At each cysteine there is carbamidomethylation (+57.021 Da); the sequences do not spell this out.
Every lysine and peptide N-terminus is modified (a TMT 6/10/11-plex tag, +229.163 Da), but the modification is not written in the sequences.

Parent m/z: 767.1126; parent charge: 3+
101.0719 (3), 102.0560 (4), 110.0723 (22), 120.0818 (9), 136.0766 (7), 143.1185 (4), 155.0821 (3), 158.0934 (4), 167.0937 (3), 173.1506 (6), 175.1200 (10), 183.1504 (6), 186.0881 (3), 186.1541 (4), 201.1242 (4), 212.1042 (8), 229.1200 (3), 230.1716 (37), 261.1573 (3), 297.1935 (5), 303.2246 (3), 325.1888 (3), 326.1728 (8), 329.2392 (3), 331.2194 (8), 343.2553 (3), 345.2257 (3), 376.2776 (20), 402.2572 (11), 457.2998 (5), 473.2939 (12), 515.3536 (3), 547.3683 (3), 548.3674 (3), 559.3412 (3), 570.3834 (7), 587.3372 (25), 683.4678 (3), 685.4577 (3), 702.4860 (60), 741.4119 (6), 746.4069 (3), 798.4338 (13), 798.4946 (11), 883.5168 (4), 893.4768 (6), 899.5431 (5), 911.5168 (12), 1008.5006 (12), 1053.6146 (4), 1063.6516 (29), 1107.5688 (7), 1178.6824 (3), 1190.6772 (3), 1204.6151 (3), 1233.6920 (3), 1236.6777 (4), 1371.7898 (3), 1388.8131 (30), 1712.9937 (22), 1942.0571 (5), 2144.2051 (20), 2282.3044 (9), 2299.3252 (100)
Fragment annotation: 120.0818 is imm F | 155.0821 is PG internal | 158.0934 is AN-CO internal | 186.0881 is AN internal | 201.1242 is ID-CO internal | 212.1042 is NP internal | 229.1200 is ID internal | 230.1716 is tag ion | 303.2246 is a1 | 325.1888 is PGGL internal | 326.1728 is PID internal | 331.2194 is b1 | 376.2776 is y1 | 402.2572 is b2 | 473.2939 is b3 | 515.3536 is y2-NH3 | 559.3412 is a4 | 587.3372 is b4 | 685.4577 is y4-NH3 | 702.4860 is y4 | 741.4119 is b6 | 798.4338 is b7 | 911.5168 is b8 | 1063.6516 is y7 | 1178.6824 is y8 | 1236.6777 is b11 | 1371.7898 is y10-NH3 | 1388.8131 is y10 | 1712.9937 is y14 | 2299.3252 is p
Leading candidate: TAANPGGLPIDVFDGIRK
Match confidence: very strong, 99%
Calculated mass: 2298.3102 Da; Precursor mass error: +2.5 ppm; Share of listed intensity explained: 69%; Cleavages seen: 11 of 17; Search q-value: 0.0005; From protein: Alpha/beta hydrolase (H16_B1943, Q0JZU9); Residues: 129-146; Protein's organism: Cupriavidus necator; Observed mass: 2298.316 Da

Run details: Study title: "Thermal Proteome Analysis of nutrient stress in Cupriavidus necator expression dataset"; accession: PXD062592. The sample material stems from Cupriavidus necator H16. Sample details: strain: H16; material: cells. Proteolysis: trypsin. What were the spectra measured on? Q Exactive. The software merged each recognised isotope cluster into one peak at charge 1.